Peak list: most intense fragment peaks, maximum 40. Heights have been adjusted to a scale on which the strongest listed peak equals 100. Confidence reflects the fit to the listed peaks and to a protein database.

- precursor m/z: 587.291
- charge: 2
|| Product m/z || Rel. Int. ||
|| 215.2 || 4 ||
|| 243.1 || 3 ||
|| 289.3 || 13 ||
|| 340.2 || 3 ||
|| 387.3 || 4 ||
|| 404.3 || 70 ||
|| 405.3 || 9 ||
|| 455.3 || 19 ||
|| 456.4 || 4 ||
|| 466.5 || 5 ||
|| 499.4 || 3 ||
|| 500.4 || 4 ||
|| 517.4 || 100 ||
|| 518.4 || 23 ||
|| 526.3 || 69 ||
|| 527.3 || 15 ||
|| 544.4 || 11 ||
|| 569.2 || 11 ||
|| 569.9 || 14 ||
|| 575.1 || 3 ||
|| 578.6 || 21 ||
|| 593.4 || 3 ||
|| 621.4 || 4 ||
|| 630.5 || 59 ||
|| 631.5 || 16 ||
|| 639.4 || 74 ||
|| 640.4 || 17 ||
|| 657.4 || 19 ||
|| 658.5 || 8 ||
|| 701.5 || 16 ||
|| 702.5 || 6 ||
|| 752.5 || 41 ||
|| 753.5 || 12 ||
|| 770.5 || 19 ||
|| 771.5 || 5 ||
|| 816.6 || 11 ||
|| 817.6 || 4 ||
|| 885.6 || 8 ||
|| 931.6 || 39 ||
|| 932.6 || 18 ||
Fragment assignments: 517.4 = y4, 639.4 = b6-H2O, 404.3 = y3, 526.3 = b5-H2O, 630.5 = y5, 752.5 = b7-H2O, 931.6 = y8, 518.4 = y4 isotope, 578.6 = parent-H2O^2+, 455.3 = b4-H2O, 657.4 = b6, 770.5 = b7, 932.6 = y8 isotope, 640.4 = b6-H2O isotope, 631.5 = y5 isotope, 701.5 = y6, 527.3 = b5-H2O isotope, 289.3 = y2, 753.5 = b7-H2O isotope, 816.6 = y7, 544.4 = b5, 405.3 = y3 isotope, 885.6 = b8, 658.5 = b6 isotope, 702.5 = y6 isotope, 771.5 = b7 isotope, 466.5 = y8^2+, 500.4 = y4-NH3, 215.2 = a2, 456.4 = b4-H2O isotope, 387.3 = y3-NH3, 817.6 = y7 isotope, 499.4 = y4-H2O, 243.1 = b2, 340.2 = b3-H2O
Putative IDs:
1) EIDDALLDNR (99%)
Monoisotopic mass: 1172.5673 Da; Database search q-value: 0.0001; Order not fixed by the main ion series: E1-I2, N9-R10

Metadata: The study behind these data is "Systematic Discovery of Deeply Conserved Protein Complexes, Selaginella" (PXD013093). Organism of origin: Selaginella moellendorffii. The sample was digested using trypsin. Note that the instrument was Orbitrap Fusion Lumos. Low-resolution MS/MS; allow 0.5 m/z on fragment masses.